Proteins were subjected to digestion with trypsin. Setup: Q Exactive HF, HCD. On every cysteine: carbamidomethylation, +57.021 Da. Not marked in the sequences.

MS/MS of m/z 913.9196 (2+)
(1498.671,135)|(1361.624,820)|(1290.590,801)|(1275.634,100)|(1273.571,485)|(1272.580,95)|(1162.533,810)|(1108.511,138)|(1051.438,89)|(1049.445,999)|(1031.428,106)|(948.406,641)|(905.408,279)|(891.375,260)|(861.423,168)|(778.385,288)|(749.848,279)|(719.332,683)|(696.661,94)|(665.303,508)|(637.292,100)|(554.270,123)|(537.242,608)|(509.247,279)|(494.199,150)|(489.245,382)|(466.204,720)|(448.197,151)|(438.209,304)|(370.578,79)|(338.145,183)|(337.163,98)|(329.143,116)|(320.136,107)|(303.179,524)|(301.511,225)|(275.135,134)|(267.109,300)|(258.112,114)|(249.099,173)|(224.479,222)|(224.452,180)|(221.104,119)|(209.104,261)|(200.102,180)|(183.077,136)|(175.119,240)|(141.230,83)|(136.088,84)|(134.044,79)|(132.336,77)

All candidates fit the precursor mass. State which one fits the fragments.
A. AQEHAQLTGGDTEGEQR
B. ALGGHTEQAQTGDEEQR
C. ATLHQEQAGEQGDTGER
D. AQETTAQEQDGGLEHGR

Choice A (AQEHAQLTGGDTEGEQR). Matched b and y ions stand at 19 for A, 2 for B, 3 for C and 5 for D.

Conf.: firm, 99%
Annotation:
y1 175.119
b2-17 183.077
b2 200.102
internal HA 209.104
internal EH-18 249.099
internal EH 267.109
y2 303.179
internal EHA-18 320.136
b3 329.143
internal HAQ 337.163
internal EHA 338.145
a4 438.209
b4-18 448.197
b4 466.204
y4 489.245
a5 509.247
b5 537.242
y12-17^2 637.292
b6 665.303
y6 719.332
y14^2 749.848
b7 778.385
b8-18 861.423
y8 891.375
p-17^2 905.408
y9 948.406
y10-18 1031.428
y10 1049.445
b11 1108.511
y11 1162.533
y12-18 1272.580
y12-17 1273.571
y12 1290.590
y13 1361.624
y14 1498.671